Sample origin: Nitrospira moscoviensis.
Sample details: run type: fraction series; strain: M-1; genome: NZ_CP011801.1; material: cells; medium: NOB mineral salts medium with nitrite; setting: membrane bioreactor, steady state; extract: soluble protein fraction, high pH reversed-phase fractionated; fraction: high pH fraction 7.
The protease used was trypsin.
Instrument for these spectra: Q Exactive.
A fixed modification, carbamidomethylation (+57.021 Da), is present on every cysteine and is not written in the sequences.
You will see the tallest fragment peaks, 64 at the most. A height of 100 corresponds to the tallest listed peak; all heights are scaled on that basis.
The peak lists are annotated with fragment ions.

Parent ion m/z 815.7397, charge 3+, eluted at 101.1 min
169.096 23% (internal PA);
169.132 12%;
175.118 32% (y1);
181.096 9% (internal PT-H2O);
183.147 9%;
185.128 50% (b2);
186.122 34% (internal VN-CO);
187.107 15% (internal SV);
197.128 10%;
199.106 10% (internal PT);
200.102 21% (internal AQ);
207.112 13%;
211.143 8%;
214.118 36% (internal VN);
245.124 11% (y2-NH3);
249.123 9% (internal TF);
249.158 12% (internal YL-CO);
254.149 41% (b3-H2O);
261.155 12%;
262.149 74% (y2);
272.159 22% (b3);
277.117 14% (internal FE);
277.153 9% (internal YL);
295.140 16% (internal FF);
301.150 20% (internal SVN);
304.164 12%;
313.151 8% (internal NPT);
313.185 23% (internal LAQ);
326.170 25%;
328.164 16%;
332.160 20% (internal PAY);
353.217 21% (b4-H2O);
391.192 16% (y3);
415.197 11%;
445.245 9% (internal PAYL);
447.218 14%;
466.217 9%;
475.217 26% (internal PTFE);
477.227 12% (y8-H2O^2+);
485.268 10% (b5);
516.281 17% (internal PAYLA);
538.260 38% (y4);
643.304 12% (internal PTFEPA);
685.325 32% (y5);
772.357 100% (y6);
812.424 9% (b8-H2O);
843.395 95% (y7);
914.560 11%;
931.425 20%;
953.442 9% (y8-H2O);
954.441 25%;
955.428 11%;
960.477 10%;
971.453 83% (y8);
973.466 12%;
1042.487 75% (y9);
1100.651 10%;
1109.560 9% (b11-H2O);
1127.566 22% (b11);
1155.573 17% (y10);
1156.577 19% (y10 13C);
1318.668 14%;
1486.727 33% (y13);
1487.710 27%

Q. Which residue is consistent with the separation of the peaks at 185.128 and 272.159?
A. Observed difference: 87.031. Matching residue: serine (S). Residue mass: 87.032.

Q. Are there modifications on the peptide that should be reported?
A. Negative.

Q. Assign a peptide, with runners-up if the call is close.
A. AISVNPTFEPAYLAQASFFESR (0.99)

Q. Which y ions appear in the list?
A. y1, y2, y3, y4, y5, y6, y7, y8, y9, y10 and y13.